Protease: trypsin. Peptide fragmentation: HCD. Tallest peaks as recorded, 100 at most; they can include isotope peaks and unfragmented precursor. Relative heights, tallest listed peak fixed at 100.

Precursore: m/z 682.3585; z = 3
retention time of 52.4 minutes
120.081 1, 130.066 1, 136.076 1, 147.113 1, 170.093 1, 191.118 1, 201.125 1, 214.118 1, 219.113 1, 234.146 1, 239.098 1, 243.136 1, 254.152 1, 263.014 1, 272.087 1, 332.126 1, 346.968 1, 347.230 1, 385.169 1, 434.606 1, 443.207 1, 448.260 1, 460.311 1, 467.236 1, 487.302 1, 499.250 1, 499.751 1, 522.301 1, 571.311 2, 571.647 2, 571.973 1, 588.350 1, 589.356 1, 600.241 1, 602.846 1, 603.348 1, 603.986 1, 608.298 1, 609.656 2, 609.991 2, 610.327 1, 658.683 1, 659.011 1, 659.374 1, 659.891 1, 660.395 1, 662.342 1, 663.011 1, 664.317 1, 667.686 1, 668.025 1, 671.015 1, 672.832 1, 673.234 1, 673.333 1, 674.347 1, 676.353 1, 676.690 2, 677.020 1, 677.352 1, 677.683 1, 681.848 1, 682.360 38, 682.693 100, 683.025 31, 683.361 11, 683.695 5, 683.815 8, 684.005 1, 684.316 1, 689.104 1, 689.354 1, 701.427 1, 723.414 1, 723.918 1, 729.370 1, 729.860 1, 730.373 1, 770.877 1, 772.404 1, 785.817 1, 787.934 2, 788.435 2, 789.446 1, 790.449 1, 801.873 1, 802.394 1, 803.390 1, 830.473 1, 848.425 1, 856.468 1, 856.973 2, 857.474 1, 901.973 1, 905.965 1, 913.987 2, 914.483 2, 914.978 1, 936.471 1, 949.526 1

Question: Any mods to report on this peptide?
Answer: No, none to report.

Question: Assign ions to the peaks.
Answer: 487.302 [y4], 588.350 [y5 +T], 701.427 [y6 +L], 830.473 [y7 +E], 602.846 [y10^2+ +RAF], 659.374 [y11^2+ +L], 723.414 [y12^2+ +Q], 787.934 [y13^2+ +E], 856.468 [y14^2+ +H], 913.987 [y15^2+ +D], 609.656 [y15^3+], 658.683 [y16^3+ +F], 219.113 [b2 +AF], 600.241 [b5 +DHE], 499.250 [b8^2+ +QLR], 608.298 [b10^2+ +AF], 672.832 [b11^2+ +E], 729.370 [b12^2+ +L], 571.311 [y5-NH3], 664.317 [b11-NH3^2+], 770.877 [b13-H2O^2+], 191.118 [a2], 676.353 [precursor-H2O^3+], 676.690 [precursor-NH3^3+], 682.360 [precursor^3+], 120.081 [imm F], 499.751 [b8^2+ isotope], 589.356 [y5 isotope], 603.348 [y10^2+ isotope], 609.991 [y15^3+ isotope], 610.327 [y15^3+ 2nd isotope], 673.333 [b11^2+ isotope], 677.020 [precursor-NH3^3+ isotope], 677.352 [precursor-NH3^3+ 2nd isotope], 677.683 [precursor-NH3^3+ 3rd isotope], 723.918 [y12^2+ isotope], 788.435 [y13^2+ isotope], 856.973 [y14^2+ isotope], 857.474 [y14^2+ 2nd isotope], 914.483 [y15^2+ isotope], 914.978 [y15^2+ 2nd isotope]

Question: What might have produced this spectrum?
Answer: AFDHEQLRAFELTLQAR (confidence 0.99)